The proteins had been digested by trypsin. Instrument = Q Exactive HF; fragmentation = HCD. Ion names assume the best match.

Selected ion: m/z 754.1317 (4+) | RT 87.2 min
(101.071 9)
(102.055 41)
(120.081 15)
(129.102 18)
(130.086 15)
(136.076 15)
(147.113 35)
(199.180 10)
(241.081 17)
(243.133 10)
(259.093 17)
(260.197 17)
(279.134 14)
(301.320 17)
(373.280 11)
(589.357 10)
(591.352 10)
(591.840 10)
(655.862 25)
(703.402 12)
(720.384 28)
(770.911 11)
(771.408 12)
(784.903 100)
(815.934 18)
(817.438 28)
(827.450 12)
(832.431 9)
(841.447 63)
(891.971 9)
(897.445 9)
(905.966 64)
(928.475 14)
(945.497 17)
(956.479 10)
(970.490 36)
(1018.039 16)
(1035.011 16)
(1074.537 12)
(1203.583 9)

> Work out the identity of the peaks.
147.113 (y1 +K), 260.197 (y2 +L), 373.280 (y3 +L), 589.357 (y5 +SE), 703.402 (y6 +N), 817.438 (y7 +N), 945.497 (y8 +Q), 1074.537 (y9 +E), 1203.583 (y10 +E), 655.862 (b11(2+)), 720.384 (b12(2+) +E), 784.903 (b13(2+) +E), 841.447 (b14(2+) +L), 905.966 (b15(2+) +E), 970.490 (b16(2+) +E), 1035.011 (b17(2+) +E), 956.479 (b24(3+)), 129.102 (y1-H2O), 130.086 (y1-NH3), 928.475 (y8-NH3), 832.431 (b14-H2O(2+)), 897.445 (b15-NH3(2+)), 241.081 (internal EE-H2O), 243.133 (internal LE), 259.093 (internal EE), 101.071 (imm. Q), 102.055 (imm. E)

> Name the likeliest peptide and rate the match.
RQLEGRLSQLEEELEEEQNNSELLK (99%)

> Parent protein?
Myosin-14 (Myh14, Q6URW6), residues 1753 to 1777.

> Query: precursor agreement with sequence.
Computed m/z 754.1323, giving -0.8 ppm error.

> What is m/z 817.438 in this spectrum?
m/z 817.438 is identified as y7, representing the last 7 residues (NNSELLK), charge 1+.

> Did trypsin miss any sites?
The enzyme failed to cut after R1 and R6, giving a count of 2.